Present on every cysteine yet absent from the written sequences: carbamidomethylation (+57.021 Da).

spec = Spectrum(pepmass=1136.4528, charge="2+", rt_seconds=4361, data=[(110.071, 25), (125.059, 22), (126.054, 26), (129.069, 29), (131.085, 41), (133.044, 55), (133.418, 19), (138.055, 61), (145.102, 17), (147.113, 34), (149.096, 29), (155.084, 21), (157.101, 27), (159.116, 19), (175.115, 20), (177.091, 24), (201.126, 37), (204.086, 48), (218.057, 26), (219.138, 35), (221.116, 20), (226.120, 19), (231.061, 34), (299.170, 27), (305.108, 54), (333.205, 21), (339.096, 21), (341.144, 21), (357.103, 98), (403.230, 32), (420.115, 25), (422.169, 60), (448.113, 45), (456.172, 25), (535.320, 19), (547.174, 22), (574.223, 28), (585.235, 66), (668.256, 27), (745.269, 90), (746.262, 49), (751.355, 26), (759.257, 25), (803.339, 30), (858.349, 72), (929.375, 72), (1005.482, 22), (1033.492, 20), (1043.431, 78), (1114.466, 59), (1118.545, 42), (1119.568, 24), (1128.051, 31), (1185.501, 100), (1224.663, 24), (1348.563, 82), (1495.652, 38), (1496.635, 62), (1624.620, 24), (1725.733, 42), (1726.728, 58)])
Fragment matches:
m/z 133.044: immonium C(cam)
m/z 147.113: y1+
m/z 231.061: b2+
m/z 299.170: internal NAL
m/z 420.115: a4+
m/z 422.169: y3+
m/z 448.113: b4+
m/z 547.174: b5+
m/z 585.235: y4+
m/z 745.269: y5+
m/z 759.257: b7-H2O+
m/z 858.349: y6+
m/z 929.375: y7+
m/z 1043.431: y8+
m/z 1114.466: y9+
m/z 1185.501: y10+
m/z 1348.563: y11+
m/z 1495.652: y12+
m/z 1725.733: y14+
m/z 1726.728: y14+ M+1
Proposed peptide: DDGCVTEFYAANALCYCDK
Certainty: secure
PTMs: only the fixed ones
Monoisotopic mass: 2270.8919 Da
Matched intensity: 46%
Cleavages seen: 14 of 18
From protein: Tubulointerstitial nephritis antigen (TINAG, Q9UJW2)
Protein's organism: Homo sapiens
Observed mass: 2270.891 Da

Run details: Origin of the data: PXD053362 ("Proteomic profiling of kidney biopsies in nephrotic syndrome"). The biological source of the sample is Homo sapiens. Conditions of this sample: material: laser-microdissected kidney biopsy tissue (FFPE); clinical group: idiopathic nephrotic syndrome. The digest was prepared with trypsin. Which instrument and fragmentation? Orbitrap Exploris 480 and HCD.